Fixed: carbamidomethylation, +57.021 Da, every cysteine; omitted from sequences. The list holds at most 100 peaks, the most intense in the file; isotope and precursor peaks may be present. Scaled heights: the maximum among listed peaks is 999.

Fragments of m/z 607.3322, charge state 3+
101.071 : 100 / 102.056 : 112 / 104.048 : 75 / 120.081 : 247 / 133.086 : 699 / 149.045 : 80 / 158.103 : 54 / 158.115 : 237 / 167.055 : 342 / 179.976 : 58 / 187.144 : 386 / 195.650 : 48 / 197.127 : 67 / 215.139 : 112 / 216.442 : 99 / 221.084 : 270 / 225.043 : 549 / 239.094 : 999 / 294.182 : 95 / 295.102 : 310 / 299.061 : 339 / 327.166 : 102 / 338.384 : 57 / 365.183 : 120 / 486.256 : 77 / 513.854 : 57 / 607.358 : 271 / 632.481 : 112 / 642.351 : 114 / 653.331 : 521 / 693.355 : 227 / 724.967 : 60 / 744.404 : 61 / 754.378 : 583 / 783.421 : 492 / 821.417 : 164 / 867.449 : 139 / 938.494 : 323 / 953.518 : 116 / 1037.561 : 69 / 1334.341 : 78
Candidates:
* DKEISPLVAITPFDFK, probability 90%
Modifications: none
Formula: C86H134N18O25
Theoretical neutral mass: 1818.9768 Da
Error: -1.1 ppm
Explained intensity: 32%
Bond coverage: 7 of 15
Protein match: Isoform 2 of HBS1-like protein (HBS1L, Q9Y450-2)
Protein positions: 598-613
Species: Homo sapiens
Observed mass: 1818.975 Da
Residues the ladder does not order: D1-I4, S5-L7, P12-D14, F15-K16
Ions assigned:
- imm E, 102.056
- imm F, 120.081
- y2, 294.182
- y5++, 327.166
- b4, 486.256
- y5, 653.331
- y6, 754.378
- b7, 783.421
- y7, 867.449
- y8, 938.494
- b9, 953.518
- y9, 1037.561

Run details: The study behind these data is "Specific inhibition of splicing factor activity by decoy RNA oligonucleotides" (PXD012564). Origin (species): Homo sapiens. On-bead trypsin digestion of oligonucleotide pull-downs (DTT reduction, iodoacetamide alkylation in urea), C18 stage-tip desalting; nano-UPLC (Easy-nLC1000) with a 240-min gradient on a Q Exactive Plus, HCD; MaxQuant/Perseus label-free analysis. Sample conditions: strain: HEK293; material: nuclear extract; extract: biotinylated RNA oligonucleotide pull-down. The proteins were cleaved with trypsin. These are deconvoluted peaks, so an ion of higher charge, the precursor included, can appear at its 1+ m/z.